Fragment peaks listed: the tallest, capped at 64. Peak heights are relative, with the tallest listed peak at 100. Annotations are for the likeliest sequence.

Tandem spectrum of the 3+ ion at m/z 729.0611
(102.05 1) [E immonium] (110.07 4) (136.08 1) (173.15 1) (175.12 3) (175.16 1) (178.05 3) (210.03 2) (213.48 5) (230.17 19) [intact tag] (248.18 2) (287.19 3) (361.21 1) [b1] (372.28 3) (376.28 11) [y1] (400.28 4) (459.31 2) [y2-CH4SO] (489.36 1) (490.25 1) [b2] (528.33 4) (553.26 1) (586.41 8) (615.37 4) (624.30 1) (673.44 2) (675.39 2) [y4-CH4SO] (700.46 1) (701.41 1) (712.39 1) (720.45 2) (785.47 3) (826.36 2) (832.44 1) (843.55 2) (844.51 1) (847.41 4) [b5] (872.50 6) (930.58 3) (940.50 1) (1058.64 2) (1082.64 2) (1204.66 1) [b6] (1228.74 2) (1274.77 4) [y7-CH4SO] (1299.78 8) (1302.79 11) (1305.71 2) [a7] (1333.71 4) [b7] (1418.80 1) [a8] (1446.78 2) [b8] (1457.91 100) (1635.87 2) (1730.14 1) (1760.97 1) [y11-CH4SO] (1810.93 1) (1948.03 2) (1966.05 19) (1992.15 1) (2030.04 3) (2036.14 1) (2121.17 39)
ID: (+229.16)-MEEIDK(+229.16)EISEM(+15.99)K(+229.16) (0.85)
Elemental formula: C85[13C]12H164N17[15N]3O31S2; Monoisotopic mass: 2184.1626 Da; Intensity explained: 17%; Cleavages seen: 7 of 11; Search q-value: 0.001; Taxon: Homo sapiens; Neutral mass: 2184.161 Da; Cleavage: one end was not made by the enzyme; Order taken from the database: E3-D5, S9-M11

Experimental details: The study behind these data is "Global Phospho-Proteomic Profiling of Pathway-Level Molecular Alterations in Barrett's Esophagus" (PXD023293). This one is from Homo sapiens. Recorded for this sample: material: esophageal biopsy; multiplexed: Barrett's esophagus, paired adjacent normal and non-Barrett's control biopsies. Digestion enzyme: trypsin. The experiment used Q Exactive HF-X as its mass spectrometer. These are deconvoluted peaks, so an ion of higher charge, the precursor included, can appear at its 1+ m/z.